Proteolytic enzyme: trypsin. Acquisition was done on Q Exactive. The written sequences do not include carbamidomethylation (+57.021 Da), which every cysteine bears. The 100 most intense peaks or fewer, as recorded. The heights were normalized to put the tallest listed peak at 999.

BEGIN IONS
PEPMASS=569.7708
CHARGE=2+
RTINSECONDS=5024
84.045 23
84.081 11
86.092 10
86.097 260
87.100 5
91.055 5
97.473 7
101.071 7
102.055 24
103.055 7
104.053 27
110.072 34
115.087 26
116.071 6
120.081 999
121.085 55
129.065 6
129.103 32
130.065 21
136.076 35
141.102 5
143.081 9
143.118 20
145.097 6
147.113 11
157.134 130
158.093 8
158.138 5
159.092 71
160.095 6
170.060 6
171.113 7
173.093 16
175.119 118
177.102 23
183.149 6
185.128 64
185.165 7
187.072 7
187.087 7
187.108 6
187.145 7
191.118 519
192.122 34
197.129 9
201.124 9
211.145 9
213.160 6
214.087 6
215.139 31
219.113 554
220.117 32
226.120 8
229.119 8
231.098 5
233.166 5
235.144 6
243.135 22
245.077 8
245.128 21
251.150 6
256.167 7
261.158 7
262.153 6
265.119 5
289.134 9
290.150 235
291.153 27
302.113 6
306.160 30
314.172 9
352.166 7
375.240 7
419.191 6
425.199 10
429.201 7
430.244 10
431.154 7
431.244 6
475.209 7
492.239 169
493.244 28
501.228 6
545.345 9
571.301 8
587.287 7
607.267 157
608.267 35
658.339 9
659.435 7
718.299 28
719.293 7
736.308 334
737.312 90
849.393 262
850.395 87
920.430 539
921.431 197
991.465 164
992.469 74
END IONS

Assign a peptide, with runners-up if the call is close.
FAALEDWMR
Match confidence: 99%

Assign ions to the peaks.
imm(F) 120.081 | b(2) 219.113 | y(7) 920.430 | a(2) 191.118 | y(5) 736.308 | y(6) 849.393 | imm(L/I) 86.097 | b(3) 290.150 | y(7) 13C 921.431 | y(3) 492.239 | y(8) 991.465 | y(4) 607.267 | internal AL-28 157.134 | y(1) 175.119 | y(5) 13C 737.312 | y(6) 13C 850.395 | y(8) 13C 992.469 | imm(W) 159.092 | internal AL 185.128 | imm(F) 13C 121.085 | y(4) 13C 608.267 | a(2) 13C 192.122 | b(2) 13C 220.117 | internal LE-28 215.139 | y(2) 306.160 | y(5)-18 718.299 | y(3) 13C 493.244 | imm(M) 104.053 | b(3) 13C 291.153 | internal AA-28 115.087 | imm(E) 102.055 | imm(E-18) 84.045 | internal LE 243.135 | y(6)^2 425.199 | y(2)-17 289.134 | internal AA 143.081 | internal ALE 314.172 | y(1)-17 158.093 | internal ED 245.077 | internal AAL 256.167 | y(3)-17 475.209 | internal EDW 431.154 | internal ALED 429.201 | imm(W) 13C 160.095 | internal DW 302.113 | a(3) 262.153 | imm(L/I) 13C 87.100 | internal AL-28 13C 158.138

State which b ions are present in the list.
b2 and b3.